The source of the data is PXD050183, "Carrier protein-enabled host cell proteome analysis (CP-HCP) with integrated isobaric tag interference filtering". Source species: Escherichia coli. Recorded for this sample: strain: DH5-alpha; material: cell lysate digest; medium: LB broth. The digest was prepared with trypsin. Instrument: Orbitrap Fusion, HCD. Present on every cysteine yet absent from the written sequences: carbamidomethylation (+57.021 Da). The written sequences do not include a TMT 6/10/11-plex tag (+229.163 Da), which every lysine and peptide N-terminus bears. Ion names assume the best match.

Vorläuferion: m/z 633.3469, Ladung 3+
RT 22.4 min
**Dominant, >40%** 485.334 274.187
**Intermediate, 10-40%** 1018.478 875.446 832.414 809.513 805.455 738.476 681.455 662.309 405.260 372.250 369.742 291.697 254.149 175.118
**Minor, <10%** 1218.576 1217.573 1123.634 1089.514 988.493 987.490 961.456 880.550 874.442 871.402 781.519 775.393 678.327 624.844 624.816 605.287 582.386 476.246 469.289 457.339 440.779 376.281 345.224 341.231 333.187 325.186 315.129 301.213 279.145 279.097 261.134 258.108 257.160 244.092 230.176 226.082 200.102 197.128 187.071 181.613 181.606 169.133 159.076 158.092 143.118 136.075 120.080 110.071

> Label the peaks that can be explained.
175.12 = y1, 274.19 = y2, 476.25 = y4, 605.29 = y5, 662.31 = y6, 775.39 = y7, 832.41 = y8, 961.46 = y9, 1018.48 = y10, 1089.51 = y11, 1217.57 = y13, 582.39 = b4, 681.46 = b5, 738.48 = b6, 809.51 = b7, 880.55 = b8, 1123.63 = b11, 158.09 = y1-NH3, 257.16 = y2-NH3, 159.08 = internal GE-CO, 169.13 = internal PV-CO, 187.07 = internal GE, 197.13 = internal PV, 200.10 = internal GAA, 226.08 = internal GEG-H2O, 244.09 = internal GEG, 254.15 = internal PVG, 258.11 = internal AGE, 315.13 = internal AGEG, 325.19 = internal PVGA

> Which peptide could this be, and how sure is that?
AAIPVGAAGEGIGESDVR (firm, 99%)

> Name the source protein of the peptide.
Regulator of ribonuclease activity A (rraA, P0A8R2), residues 113 to 130.

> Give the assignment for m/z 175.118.
m/z: 175.118 | Ion: y1 | Description: the last residue (R), charge 1+

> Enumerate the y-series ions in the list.
y1, y2, y4, y5, y6, y7, y8, y9, y10, y11 and y13.